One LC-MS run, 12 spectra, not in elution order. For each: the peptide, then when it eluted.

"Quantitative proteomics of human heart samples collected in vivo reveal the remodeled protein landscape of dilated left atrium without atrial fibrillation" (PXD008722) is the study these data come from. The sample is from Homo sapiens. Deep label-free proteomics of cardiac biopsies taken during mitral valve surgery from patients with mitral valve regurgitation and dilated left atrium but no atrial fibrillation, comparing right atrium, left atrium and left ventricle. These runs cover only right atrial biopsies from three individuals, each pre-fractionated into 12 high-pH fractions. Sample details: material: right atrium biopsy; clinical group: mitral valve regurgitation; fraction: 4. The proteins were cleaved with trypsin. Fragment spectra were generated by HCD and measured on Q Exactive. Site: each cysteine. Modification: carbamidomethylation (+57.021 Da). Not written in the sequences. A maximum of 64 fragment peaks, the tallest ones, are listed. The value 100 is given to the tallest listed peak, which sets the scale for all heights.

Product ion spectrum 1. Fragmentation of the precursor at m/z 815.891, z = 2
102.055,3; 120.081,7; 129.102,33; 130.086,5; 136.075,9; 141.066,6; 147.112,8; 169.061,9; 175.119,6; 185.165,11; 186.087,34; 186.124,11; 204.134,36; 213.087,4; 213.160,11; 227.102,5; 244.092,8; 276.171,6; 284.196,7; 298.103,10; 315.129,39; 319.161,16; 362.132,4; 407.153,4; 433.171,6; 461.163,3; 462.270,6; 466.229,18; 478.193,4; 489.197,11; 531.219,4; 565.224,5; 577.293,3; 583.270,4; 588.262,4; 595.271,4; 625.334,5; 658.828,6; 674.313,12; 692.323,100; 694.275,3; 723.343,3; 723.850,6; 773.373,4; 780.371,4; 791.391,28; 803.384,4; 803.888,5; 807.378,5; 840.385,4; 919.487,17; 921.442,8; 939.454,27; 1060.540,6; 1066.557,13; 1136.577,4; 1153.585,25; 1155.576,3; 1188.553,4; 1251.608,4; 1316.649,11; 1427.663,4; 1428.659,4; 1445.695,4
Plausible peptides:
- ANEYSFKVPEFDGK: almost certain
Fragment assignments: 147.112 = y1, 204.134 = y2, 319.161 = y3, 466.229 = y4, 595.271 = y5, 692.323 = y6, 791.391 = y7, 919.487 = y8, 1066.557 = y9, 1153.585 = y10, 577.293 = y10++, 1316.649 = y11, 658.828 = y11++, 1445.695 = y12, 723.343 = y12++, 780.371 = y13++, 186.087 = b2, 315.129 = b3, 478.193 = b4, 565.224 = b5, 840.385 = b7, 939.454 = b8, 129.102 = y1-H2O, 130.086 = y1-NH3, 186.124 = y2-H2O, 674.313 = y6-H2O, 1428.659 = y12-NH3, 169.061 = b2-NH3, 298.103 = b3-NH3, 461.163 = b4-NH3, 694.275 = b6-H2O, 921.442 = b8-H2O, 807.378 = p-NH3++, 227.102 = internal PE, 244.092 = internal NE, 276.171 = internal FK, 407.153 = internal NEY, 462.270 = internal SFKV, 489.197 = internal PEFD, 102.055 = immonium E, 120.081 = immonium F, 136.075 = immonium Y, 723.850 = y12++ 13C
RT: 44.5 min

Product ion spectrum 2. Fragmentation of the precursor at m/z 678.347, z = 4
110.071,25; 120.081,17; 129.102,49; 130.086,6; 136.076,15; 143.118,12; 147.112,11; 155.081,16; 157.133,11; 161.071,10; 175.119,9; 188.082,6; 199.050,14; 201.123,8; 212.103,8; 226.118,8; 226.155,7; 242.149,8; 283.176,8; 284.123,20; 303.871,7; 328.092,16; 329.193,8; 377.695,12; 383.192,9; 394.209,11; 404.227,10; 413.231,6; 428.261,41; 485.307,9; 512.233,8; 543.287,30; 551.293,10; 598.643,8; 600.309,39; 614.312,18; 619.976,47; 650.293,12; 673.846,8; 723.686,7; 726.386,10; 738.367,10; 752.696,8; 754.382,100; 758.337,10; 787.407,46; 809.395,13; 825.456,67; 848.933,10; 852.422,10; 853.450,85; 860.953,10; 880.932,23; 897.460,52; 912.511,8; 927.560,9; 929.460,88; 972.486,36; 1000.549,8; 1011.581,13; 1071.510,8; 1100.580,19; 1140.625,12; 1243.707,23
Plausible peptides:
- RTEGVGPGVPGEVEM[Oxidation]VKGQPFDVGPR: almost certain
Fragment assignments: 175.119 = y1, 329.193 = y3, 428.261 = y4, 787.407 = y7, 394.209 = y7++, 972.486 = y9, 1100.580 = y10, 673.846 = y12++, 738.367 = y13++, 852.422 = y15++, 880.932 = y16++, 929.460 = y17++, 619.976 = y17+++, 543.287 = b5, 600.309 = b6, 754.382 = b8, 377.695 = b8++, 853.450 = b9, 897.460 = y8-H2O, 848.933 = y16-CH4SO++, 726.386 = a8, 825.456 = a9, 155.081 = internal GP, 212.103 = internal GPG, 226.118 = internal QP, 284.123 = internal PGE, 383.192 = internal VPGE, 512.233 = internal PGEVE, 120.081 = immonium F
RT: 41.8 min

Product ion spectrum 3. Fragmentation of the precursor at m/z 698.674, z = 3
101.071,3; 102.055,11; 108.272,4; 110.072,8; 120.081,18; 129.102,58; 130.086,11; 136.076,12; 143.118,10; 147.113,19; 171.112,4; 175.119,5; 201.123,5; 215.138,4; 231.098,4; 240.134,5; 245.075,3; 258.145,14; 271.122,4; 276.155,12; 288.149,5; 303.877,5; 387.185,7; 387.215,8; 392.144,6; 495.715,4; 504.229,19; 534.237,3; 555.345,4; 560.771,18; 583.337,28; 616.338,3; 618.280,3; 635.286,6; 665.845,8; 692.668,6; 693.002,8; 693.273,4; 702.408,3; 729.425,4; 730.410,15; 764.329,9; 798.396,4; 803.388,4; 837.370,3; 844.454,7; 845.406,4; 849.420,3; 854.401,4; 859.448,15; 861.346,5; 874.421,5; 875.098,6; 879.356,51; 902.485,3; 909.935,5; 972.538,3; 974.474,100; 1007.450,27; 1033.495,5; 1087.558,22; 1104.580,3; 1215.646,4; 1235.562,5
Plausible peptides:
- MRVPVFEDIKDETEEEK: almost certain
Fragment assignments: 147.113 = y1, 276.155 = y2, 534.237 = y4, 635.286 = y5, 764.329 = y6, 879.356 = y7, 1007.450 = y8, 504.229 = y8++, 560.771 = y9++, 1235.562 = y10, 618.280 = y10++, 854.401 = y14++, 288.149 = b2, 387.215 = b3, 583.337 = b5, 730.410 = b6, 859.448 = b7, 974.474 = b8, 1087.558 = b9, 1215.646 = b10, 665.845 = b11++, 845.406 = b14++, 909.935 = b15++, 129.102 = y1-H2O, 130.086 = y1-NH3, 258.145 = y2-H2O, 387.185 = y3-H2O, 861.346 = y7-H2O, 495.715 = y8-NH3++, 271.122 = b2-NH3, 555.345 = a5, 702.408 = a6, 692.668 = p-H2O+++, 693.002 = p-NH3+++, 231.098 = internal ET, 245.075 = internal ED, 392.144 = internal FED, 102.055 = immonium E, 120.081 = immonium F
RT: 44.0 min

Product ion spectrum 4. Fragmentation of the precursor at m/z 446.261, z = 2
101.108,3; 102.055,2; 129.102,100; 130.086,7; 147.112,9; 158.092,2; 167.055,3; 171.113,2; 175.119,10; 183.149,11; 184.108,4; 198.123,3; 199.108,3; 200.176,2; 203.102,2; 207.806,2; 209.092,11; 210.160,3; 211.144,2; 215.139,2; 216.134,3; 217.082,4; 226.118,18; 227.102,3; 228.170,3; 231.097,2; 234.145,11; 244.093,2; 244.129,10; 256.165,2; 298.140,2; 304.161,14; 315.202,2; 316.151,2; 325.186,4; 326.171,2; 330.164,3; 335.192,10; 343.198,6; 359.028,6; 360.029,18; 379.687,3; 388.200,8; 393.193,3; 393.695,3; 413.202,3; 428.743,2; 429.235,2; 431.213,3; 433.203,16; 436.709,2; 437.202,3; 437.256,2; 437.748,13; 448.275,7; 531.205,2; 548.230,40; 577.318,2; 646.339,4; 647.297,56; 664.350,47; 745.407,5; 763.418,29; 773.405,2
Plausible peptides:
- KVSELTSK: almost certain
Fragment assignments: 147.112 = y1, 234.145 = y2, 335.192 = y3, 448.275 = y4, 577.318 = y5, 664.350 = y6, 763.418 = y7, 228.170 = b2, 315.202 = b3, 745.407 = b7, 129.102 = y1-H2O, 130.086 = y1-NH3, 216.134 = y2-H2O, 646.339 = y6-H2O, 210.160 = b2-H2O, 211.144 = b2-NH3, 101.108 = a1, 200.176 = a2, 437.256 = p-H2O++, 437.748 = p-NH3++, 298.140 = internal VSE-H2O, 316.151 = internal VSE, 330.164 = internal SEL, 429.235 = internal VSEL, 431.213 = internal SELT, 102.055 = immonium E
RT: 6.5 min

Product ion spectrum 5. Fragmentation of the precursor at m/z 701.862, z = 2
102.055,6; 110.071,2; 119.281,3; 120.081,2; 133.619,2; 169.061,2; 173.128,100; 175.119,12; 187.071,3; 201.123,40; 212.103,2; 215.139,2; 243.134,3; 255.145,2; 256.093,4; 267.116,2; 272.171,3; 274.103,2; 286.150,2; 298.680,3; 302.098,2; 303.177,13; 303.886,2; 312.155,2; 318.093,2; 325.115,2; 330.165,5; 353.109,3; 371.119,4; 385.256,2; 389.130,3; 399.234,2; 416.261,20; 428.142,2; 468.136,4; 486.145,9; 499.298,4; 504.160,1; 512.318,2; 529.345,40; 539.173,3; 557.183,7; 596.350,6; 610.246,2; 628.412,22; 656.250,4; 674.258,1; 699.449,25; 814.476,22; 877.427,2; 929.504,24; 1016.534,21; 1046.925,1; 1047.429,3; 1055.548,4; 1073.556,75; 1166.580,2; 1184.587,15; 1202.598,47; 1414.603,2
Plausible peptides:
- SLEGSDDAVLLQR: almost certain
Fragment assignments: 175.119 = y1, 303.177 = y2, 416.261 = y3, 529.345 = y4, 628.412 = y5, 699.449 = y6, 814.476 = y7, 929.504 = y8, 1016.534 = y9, 1073.556 = y10, 1202.598 = y11, 201.123 = b2, 330.165 = b3, 286.150 = y2-NH3, 399.234 = y3-NH3, 512.318 = y4-NH3, 1055.548 = y10-H2O, 1184.587 = y11-H2O, 312.155 = b3-H2O, 173.128 = a2, 169.061 = internal EG-H2O, 187.071 = internal EG, 215.139 = internal LE-CO, 243.134 = internal LE, 256.093 = internal EGS-H2O, 274.103 = internal EGS, 302.098 = internal DDA, 318.093 = internal SDD, 389.130 = internal EGSD, 102.055 = immonium E
RT: 38.0 min

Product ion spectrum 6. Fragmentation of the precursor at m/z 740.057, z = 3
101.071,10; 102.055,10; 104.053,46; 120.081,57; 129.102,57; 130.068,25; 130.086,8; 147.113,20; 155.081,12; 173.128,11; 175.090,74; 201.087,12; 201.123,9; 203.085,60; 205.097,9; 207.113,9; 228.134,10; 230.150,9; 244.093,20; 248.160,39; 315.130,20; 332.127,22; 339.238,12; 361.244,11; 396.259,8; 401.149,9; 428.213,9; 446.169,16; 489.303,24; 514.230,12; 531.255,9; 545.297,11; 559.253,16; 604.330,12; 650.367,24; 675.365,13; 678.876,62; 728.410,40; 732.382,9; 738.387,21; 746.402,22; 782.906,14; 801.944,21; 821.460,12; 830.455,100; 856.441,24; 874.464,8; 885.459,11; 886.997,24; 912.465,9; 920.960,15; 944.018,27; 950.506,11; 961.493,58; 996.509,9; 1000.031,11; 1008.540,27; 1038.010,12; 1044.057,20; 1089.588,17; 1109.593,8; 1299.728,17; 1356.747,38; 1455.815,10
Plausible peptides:
- MAENLGFVGPLKSQAADQITK: almost certain
Fragment assignments: 147.113 = y1, 248.160 = y2, 361.244 = y3, 489.303 = y4, 604.330 = y5, 675.365 = y6, 746.402 = y7, 874.464 = y8, 961.493 = y9, 1089.588 = y10, 545.297 = y10++, 1299.728 = y12, 650.367 = y12++, 1356.747 = y13, 678.876 = y13++, 1455.815 = y14, 728.410 = y14++, 801.944 = y15++, 830.455 = y16++, 886.997 = y17++, 944.018 = y18++, 1008.540 = y19++, 1044.057 = y20++, 203.085 = b2, 332.127 = b3, 446.169 = b4, 559.253 = b5, 129.102 = y1-H2O, 130.086 = y1-NH3, 230.150 = y2-H2O, 1000.031 = y19-NH3++, 175.090 = a2, 531.255 = a5, 155.081 = internal GP, 201.087 = internal AE, 205.097 = internal GF, 228.134 = internal NL, 244.093 = internal EN, 315.130 = internal AEN, 339.238 = internal PLK, 396.259 = internal GPLK, 428.213 = internal AENL, 101.071 = immonium Q, 102.055 = immonium E, 104.053 = immonium M, 120.081 = immonium F
RT: 47.8 min

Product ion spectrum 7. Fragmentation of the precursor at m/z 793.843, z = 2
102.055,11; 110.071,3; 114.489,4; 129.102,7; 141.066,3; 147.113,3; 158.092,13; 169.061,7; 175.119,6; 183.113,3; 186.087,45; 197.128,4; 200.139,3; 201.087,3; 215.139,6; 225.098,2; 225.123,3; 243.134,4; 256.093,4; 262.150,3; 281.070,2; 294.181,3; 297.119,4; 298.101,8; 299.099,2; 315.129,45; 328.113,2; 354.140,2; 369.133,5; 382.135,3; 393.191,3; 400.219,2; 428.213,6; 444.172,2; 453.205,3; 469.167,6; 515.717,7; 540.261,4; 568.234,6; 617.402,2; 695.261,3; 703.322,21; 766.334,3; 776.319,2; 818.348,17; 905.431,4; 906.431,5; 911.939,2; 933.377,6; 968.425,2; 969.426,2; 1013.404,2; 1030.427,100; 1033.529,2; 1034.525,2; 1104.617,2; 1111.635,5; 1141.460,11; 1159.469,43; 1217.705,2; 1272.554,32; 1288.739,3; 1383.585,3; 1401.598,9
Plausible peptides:
- NAEIEPDDYFMSR: almost certain
Fragment assignments: 175.119 = y1, 262.150 = y2, 393.191 = y3, 540.261 = y4, 703.322 = y5, 818.348 = y6, 933.377 = y7, 1030.427 = y8, 515.717 = y8++, 1159.469 = y9, 1272.554 = y10, 1401.598 = y11, 186.087 = b2, 315.129 = b3, 428.213 = b4, 1013.404 = y8-NH3, 1141.460 = y9-H2O, 1383.585 = y11-H2O, 169.061 = b2-NH3, 297.119 = b3-H2O, 298.101 = b3-NH3, 158.092 = a2, 400.219 = a4, 201.087 = internal AE, 215.139 = internal EI-CO, 225.123 = internal EI-H2O, 243.134 = internal EI, 328.113 = internal PDD, 102.055 = immonium E
RT: 45.9 min

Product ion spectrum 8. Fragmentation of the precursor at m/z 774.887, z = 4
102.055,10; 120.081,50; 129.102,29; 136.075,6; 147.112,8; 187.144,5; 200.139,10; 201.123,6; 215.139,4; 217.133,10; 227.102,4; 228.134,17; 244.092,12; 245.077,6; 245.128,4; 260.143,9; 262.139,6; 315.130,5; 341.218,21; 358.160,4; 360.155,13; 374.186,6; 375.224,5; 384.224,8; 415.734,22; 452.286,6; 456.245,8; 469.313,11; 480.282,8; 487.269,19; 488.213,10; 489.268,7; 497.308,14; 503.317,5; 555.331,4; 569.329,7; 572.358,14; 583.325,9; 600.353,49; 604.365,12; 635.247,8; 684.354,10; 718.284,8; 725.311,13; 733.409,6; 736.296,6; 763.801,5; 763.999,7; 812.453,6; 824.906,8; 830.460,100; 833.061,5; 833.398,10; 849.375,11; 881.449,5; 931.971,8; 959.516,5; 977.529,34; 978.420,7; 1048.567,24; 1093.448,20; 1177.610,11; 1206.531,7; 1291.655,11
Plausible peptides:
- MKNLIPFDQM[Oxidation]TIEDLNEAFPETKLDK: almost certain
Fragment assignments: 147.112 = y1, 262.139 = y2, 375.224 = y3, 503.317 = y4, 604.365 = y5, 733.409 = y6, 830.460 = y7, 415.734 = y7++, 977.529 = y8, 489.268 = y8++, 1048.567 = y9, 1177.610 = y10, 1291.655 = y11, 824.906 = y14++, 881.449 = y15++, 931.971 = y16++, 833.061 = y21+++, 260.143 = b2, 374.186 = b3, 487.269 = b4, 600.353 = b5, 129.102 = y1-H2O, 812.453 = y7-H2O, 583.325 = b5-NH3, 572.358 = a5, 187.144 = internal TI-CO, 200.139 = internal NL-CO, 215.139 = internal TI, 217.133 = internal PF-CO, 227.102 = internal PE, 228.134 = internal NL, 244.092 = internal DQ, 245.077 = internal ED, 245.128 = internal PF, 315.130 = internal NEA, 341.218 = internal NLI, 358.160 = internal IED, 360.155 = internal PFD, 456.245 = internal PETK, 469.313 = internal KNLI, 488.213 = internal PFDQ, 569.329 = internal PETKL, 635.247 = internal PFDQM[Oxidation], 684.354 = internal PETKLD, 736.296 = internal PFDQM[Oxidation]T, 102.055 = immonium E, 120.081 = immonium F, 833.398 = y21+++ 13C
RT: 55.3 min

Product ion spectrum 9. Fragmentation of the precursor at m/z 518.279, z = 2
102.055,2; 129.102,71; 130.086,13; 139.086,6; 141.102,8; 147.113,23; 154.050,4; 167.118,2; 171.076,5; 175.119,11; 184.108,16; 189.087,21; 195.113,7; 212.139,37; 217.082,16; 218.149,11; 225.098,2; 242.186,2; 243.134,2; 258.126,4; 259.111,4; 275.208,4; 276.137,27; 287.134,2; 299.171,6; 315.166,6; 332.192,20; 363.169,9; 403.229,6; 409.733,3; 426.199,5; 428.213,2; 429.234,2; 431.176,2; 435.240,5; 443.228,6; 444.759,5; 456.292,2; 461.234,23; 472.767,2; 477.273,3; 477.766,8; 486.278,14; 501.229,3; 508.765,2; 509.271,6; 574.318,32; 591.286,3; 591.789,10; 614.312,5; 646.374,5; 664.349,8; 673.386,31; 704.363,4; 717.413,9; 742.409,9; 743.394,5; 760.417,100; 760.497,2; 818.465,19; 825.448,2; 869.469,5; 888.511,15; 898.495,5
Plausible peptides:
- M[Oxidation]KSVIENAK: almost certain
Fragment assignments: 147.113 = y1, 218.149 = y2, 332.192 = y3, 461.234 = y4, 574.318 = y5, 673.386 = y6, 760.417 = y7, 888.511 = y8, 444.759 = y8++, 276.137 = b2, 363.169 = b3, 704.363 = b6, 129.102 = y1-H2O, 130.086 = y1-NH3, 315.166 = y3-NH3, 443.228 = y4-H2O, 742.409 = y7-H2O, 743.394 = y7-NH3, 212.139 = b2-CH4SO, 258.126 = b2-H2O, 259.111 = b2-NH3, 299.171 = b3-CH4SO, 825.448 = b8-CH4SO, 486.278 = p-CH4SO++, 509.271 = p-H2O++, 243.134 = internal IE, 428.213 = internal IENA, 429.234 = internal SVIE, 102.055 = immonium E
RT: 7.7 min

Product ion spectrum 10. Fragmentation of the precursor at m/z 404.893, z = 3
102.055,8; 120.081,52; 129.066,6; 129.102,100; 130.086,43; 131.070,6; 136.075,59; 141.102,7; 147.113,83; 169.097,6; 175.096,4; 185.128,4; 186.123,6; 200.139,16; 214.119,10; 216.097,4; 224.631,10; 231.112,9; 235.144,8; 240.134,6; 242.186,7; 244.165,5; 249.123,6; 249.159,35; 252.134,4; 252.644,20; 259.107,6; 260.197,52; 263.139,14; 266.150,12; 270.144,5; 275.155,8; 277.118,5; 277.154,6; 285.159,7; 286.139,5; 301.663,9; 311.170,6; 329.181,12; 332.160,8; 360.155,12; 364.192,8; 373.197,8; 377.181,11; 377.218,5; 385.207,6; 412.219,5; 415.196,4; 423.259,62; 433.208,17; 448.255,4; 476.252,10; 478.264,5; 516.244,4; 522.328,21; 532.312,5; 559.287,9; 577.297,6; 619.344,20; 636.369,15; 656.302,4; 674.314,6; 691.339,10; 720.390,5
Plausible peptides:
- AKEFTNVYIK: almost certain
Fragment assignments: 147.113 = y1, 260.197 = y2, 423.259 = y3, 522.328 = y4, 636.369 = y5, 200.139 = b2, 329.181 = b3, 476.252 = b4, 577.297 = b5, 691.339 = b6, 129.102 = y1-H2O, 130.086 = y1-NH3, 242.186 = y2-H2O, 619.344 = y5-NH3, 720.390 = y6-NH3, 311.170 = b3-H2O, 559.287 = b5-H2O, 674.314 = b6-NH3, 448.255 = a4, 186.123 = internal NV-CO, 214.119 = internal NV, 216.097 = internal TN, 231.112 = internal FT-H2O, 235.144 = internal VY-CO, 249.123 = internal FT, 249.159 = internal YI-CO, 259.107 = internal EF-H2O, 263.139 = internal VY, 277.118 = internal EF, 277.154 = internal YI, 377.181 = internal NVY, 102.055 = immonium E, 120.081 = immonium F, 136.075 = immonium Y
RT: 26.0 min

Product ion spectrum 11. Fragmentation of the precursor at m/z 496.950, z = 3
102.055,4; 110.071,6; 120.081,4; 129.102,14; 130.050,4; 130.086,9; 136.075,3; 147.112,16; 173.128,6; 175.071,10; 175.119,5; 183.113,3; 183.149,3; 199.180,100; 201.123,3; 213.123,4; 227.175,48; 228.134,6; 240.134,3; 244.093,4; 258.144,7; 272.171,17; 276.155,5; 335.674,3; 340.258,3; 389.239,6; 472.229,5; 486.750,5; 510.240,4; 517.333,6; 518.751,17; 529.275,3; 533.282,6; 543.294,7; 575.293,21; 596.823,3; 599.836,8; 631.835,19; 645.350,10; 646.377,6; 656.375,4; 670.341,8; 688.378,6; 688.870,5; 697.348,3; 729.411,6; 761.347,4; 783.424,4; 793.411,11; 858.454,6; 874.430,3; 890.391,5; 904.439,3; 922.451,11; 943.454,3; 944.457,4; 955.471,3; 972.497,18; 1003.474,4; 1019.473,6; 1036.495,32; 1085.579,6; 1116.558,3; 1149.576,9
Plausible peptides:
- ILLLNEM[Oxidation]EKLEK: almost certain
Fragment assignments: 147.112 = y1, 276.155 = y2, 389.239 = y3, 517.333 = y4, 646.377 = y5, 793.411 = y6, 922.451 = y7, 1036.495 = y8, 518.751 = y8++, 1149.576 = y9, 575.293 = y9++, 631.835 = y10++, 688.378 = y11++, 227.175 = b2, 340.258 = b3, 972.497 = b8, 129.102 = y1-H2O, 130.086 = y1-NH3, 258.144 = y2-H2O, 729.411 = y6-CH4SO, 858.454 = y7-CH4SO, 904.439 = y7-H2O, 1019.473 = y8-NH3, 486.750 = y8-CH4SO++, 510.240 = y8-NH3++, 1085.579 = y9-CH4SO, 543.294 = y9-CH4SO++, 599.836 = y10-CH4SO++, 656.375 = y11-CH4SO++, 955.471 = b8-NH3, 199.180 = a2, 228.134 = internal LN, 244.093 = internal NE, 102.055 = immonium E
RT: 38.2 min

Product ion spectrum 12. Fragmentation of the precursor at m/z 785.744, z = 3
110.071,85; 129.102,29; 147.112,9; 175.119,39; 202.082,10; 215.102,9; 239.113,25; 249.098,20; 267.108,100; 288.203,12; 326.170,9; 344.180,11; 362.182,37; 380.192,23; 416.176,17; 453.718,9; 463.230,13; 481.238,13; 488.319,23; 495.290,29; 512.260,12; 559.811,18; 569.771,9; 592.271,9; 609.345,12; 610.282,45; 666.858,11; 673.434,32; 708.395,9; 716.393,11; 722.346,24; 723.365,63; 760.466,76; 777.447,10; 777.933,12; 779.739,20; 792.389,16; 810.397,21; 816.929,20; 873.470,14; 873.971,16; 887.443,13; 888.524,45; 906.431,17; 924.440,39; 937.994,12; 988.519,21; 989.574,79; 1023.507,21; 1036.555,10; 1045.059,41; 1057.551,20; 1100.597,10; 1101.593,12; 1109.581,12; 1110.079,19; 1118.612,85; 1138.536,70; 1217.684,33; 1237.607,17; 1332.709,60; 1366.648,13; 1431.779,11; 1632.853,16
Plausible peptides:
- HELTEISNVDVETQSGKTVIR: almost certain
Fragment assignments: 175.119 = y1, 288.203 = y2, 488.319 = y4, 673.434 = y6, 760.466 = y7, 888.524 = y8, 989.574 = y9, 495.290 = y9++, 1118.612 = y10, 559.811 = y10++, 1217.684 = y11, 609.345 = y11++, 1332.709 = y12, 666.858 = y12++, 1431.779 = y13, 716.393 = y13++, 1632.853 = y15, 816.929 = y15++, 873.470 = y16++, 937.994 = y17++, 988.519 = y18++, 1045.059 = y19++, 1109.581 = y20++, 267.108 = b2, 380.192 = b3, 481.238 = b4, 610.282 = b5, 723.365 = b6, 810.397 = b7, 924.440 = b8, 1023.507 = b9, 512.260 = b9++, 1138.536 = b10, 569.771 = b10++, 1237.607 = b11, 1366.648 = b12, 1100.597 = y10-H2O, 1101.593 = y10-NH3, 249.098 = b2-H2O, 463.230 = b4-H2O, 592.271 = b5-H2O, 792.389 = b7-H2O, 906.431 = b8-H2O, 453.718 = b8-H2O++, 239.113 = a2, 779.739 = p-H2O+++, 202.082 = internal SN, 215.102 = internal VD, 326.170 = internal ELT-H2O, 344.180 = internal ELT, 416.176 = internal SNVD, 110.071 = immonium H, 873.971 = y16++ 13C, 1110.079 = y20++ 13C
RT: 36.4 min